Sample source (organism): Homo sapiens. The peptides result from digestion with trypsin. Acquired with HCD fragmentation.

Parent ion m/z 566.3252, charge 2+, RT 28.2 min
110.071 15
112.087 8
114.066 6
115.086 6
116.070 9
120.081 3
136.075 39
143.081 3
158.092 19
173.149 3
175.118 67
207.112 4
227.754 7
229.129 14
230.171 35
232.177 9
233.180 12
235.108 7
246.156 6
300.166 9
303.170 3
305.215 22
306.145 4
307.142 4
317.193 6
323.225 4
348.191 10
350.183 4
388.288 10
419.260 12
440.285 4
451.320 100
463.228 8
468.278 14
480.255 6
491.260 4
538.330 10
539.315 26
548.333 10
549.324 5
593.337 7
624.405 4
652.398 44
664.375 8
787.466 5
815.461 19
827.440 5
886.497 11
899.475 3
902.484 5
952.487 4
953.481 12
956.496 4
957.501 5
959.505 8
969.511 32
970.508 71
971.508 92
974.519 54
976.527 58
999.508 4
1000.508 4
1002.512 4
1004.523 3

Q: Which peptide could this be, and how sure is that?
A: (+304.21)-YALYAAR
P(correct): 0.99

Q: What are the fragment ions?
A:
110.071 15 unknown
112.087 8 immonium R-NH3
114.066 6 unknown
115.086 6 unknown
116.070 9 unknown
120.081 3 unknown
136.075 39 immonium Y
143.081 3 unknown
158.092 19 y1-NH3
173.149 3 unknown
175.118 67 y1
207.112 4 unknown
227.754 7 unknown
229.129 14 y2-NH3
230.171 35 unknown
232.177 9 unknown
233.180 12 unknown
235.108 7 unknown
246.156 6 y2
300.166 9 y3-NH3
303.170 3 unknown
305.215 22 cleaved tag
306.145 4 YAA internal
307.142 4 unknown
317.193 6 y3
323.225 4 unknown
348.191 10 ALY internal
350.183 4 unknown
388.288 10 unknown
419.260 12 unknown
440.285 4 a1
451.320 100 unknown
463.228 8 y4-NH3
468.278 14 b1
480.255 6 y4
491.260 4 unknown
538.330 10 unknown
539.315 26 b2
548.333 10 unknown
549.324 5 unknown
593.337 7 y5
624.405 4 a3
652.398 44 b3
664.375 8 y6
787.466 5 a4
815.461 19 b4
827.440 5 unknown
886.497 11 b5
899.475 3 unknown
902.484 5 unknown
952.487 4 unknown
953.481 12 unknown
956.496 4 unknown
957.501 5 unknown
959.505 8 unknown
969.511 32 unknown
970.508 71 unknown
971.508 92 unknown
974.519 54 unknown
976.527 58 unknown
999.508 4 unknown
1000.508 4 unknown
1002.512 4 unknown
1004.523 3 unknown